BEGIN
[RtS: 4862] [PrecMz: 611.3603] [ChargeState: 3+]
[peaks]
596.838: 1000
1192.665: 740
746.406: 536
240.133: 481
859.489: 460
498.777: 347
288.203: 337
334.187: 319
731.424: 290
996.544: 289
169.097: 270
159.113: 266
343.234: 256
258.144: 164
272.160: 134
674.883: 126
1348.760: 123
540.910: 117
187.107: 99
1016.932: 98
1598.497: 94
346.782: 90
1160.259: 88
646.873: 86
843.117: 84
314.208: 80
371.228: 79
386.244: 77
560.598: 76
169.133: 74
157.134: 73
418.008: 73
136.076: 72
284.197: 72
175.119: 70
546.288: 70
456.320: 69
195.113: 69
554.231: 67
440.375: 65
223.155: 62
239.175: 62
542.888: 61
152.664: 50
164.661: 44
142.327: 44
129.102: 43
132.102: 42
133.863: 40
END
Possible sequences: {"VSAILGVPVHISIEEIR": 0.99}
Elemental formula: C83H142N22O24 | Calculated mass: 1831.0567 Da | Precursor mass error: +1.3 ppm | Cleavages seen: 11 of 16 | Protein match: Small ribosomal subunit protein uS3 (rpsC, A0A2K8UDS3) | Stretches of unproven order: V1-S2, G6-V7, P8-V9, S12-I13
Peaks accounted for: {"a2": 159.113, "b2-H2O": 169.097, "y1": 175.119, "b2": 187.107, "b3-H2O": 240.133, "b3": 258.144, "internal SAI": 272.160, "internal ILG": 284.197, "y2": 288.203, "internal ISI": 314.208, "internal PVH": 334.187, "a4": 343.234, "b4": 371.228, "y8²⁺": 498.777, "y4": 546.288, "y10²⁺": 596.838, "y12²⁺": 674.883, "y13²⁺": 731.424, "y6": 746.406, "y7": 859.489, "y8": 996.544, "y10": 1192.665, "y12": 1348.760}

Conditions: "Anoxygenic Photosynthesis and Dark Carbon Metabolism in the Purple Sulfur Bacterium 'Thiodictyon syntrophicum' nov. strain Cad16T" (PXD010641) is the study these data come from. Taxon: Candidatus Thiodictyon syntrophicum str. Cad16. Sample details: strain: Cad16T; genome: GCA_002813775.1; material: cells from in situ dialysis bag culture; medium: autotrophic Pfennig's medium II; setting: Lake Cadagno chemocline, in situ. The sample was digested using trypsin. Instrument: Q Exactive, HCD.